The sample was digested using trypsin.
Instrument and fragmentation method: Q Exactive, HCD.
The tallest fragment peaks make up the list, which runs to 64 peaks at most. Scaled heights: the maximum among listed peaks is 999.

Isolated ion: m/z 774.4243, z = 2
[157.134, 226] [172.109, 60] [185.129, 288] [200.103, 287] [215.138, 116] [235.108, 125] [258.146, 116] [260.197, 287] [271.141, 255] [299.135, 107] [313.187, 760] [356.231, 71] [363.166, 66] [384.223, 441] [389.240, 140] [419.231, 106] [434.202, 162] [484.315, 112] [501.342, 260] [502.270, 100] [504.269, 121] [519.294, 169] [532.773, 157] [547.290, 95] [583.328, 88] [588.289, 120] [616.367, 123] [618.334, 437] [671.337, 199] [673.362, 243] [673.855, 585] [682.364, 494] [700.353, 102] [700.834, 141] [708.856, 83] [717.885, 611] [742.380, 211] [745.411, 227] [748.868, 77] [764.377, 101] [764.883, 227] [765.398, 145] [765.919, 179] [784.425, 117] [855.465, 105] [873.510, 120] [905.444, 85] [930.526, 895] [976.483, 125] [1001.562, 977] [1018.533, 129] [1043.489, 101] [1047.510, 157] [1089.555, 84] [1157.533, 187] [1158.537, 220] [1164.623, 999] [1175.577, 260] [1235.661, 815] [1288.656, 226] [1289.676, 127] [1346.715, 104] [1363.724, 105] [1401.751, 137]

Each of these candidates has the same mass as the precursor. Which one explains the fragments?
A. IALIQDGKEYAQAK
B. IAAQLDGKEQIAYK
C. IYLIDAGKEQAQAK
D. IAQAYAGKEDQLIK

Choice D (IAQAYAGKEDQLIK). Matching b and y ions: 6 for A, 7 for B, 3 for C and 22 for D.

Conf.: 99%
Assigned peaks:
* 260.197 = y2
* 501.342 = y4
* 616.367 = y5
* 745.411 = y6
* 873.510 = y7
* 930.526 = y8
* 1001.562 = y9
* 1164.623 = y10
* 1235.661 = y11
* 1363.724 = y12
* 682.364 = y12^2
* 717.885 = y13^2
* 185.129 = b2
* 313.187 = b3
* 384.223 = b4
* 547.290 = b5
* 618.334 = b6
* 1047.510 = b10
* 1175.577 = b11
* 588.289 = b11^2
* 1288.656 = b12
* 1401.751 = b13
* 484.315 = y4-NH3
* 673.362 = y12-H2O^2
* 673.855 = y12-NH3^2
* 1158.537 = b11-NH3
* 157.134 = a2
* 356.231 = a4
* 519.294 = a5
* 765.919 = parent-NH3^2
* 172.109 = int. AQ-CO
* 200.103 = int. AQ
* 235.108 = int. AY
* 258.146 = int. KE
* 271.141 = int. AQA
* 363.166 = int. QAY
* 434.202 = int. AQAY